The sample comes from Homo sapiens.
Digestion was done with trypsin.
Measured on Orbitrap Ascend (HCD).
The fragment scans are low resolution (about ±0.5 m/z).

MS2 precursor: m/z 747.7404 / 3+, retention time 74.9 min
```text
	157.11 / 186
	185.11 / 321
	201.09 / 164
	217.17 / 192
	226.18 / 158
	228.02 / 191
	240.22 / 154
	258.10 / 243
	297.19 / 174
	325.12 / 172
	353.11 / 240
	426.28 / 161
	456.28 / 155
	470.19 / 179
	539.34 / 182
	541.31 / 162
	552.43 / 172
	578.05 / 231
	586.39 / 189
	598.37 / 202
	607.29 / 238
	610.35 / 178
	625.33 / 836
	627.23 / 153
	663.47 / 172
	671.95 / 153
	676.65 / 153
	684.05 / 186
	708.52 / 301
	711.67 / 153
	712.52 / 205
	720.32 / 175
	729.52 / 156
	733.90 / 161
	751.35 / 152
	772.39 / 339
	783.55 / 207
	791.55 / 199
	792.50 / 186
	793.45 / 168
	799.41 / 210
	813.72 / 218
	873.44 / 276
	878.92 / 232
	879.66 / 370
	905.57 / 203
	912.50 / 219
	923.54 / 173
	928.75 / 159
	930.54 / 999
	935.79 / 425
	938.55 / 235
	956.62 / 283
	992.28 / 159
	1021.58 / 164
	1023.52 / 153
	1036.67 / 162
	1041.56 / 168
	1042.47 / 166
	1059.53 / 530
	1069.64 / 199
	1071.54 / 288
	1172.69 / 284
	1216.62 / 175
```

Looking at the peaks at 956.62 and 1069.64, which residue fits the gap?
Observed difference: 113.02. Matching residue: leucine or isoleucine (L/I). Residue mass: 113.08.

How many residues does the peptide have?
Residue count: 23.

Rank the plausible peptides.
STGVALSIAVGLLEGTFPNTGAR(+10)
Confidence: almost certain, 99%
Alternative assignments: none close

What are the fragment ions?
185.11 (y1+ +R(+10)), 157.11 (y3++ +GA), 625.33 (y6+ +PNT), 772.39 (y7+ +F), 873.44 (y8+ +T), 930.54 (y9+ +G), 1059.53 (y10+ +E), 1172.69 (y11+ +L), 671.95 (y13++ +GL), 813.72 (y16++ +IAV), 729.52 (b8+), 956.62 (b11+ +AVG), 1069.64 (b12+ +L), 607.29 (y6-H2O+), 912.50 (y9-H2O+), 1041.56 (y10-H2O+), 598.37 (b7-H2O+), 938.55 (b11-H2O+)

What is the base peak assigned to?
Peak at m/z 930.54, assigned y9+: the last 9 residues (GTFPNTGAR), charge 1+.

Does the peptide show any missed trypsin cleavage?
No, none.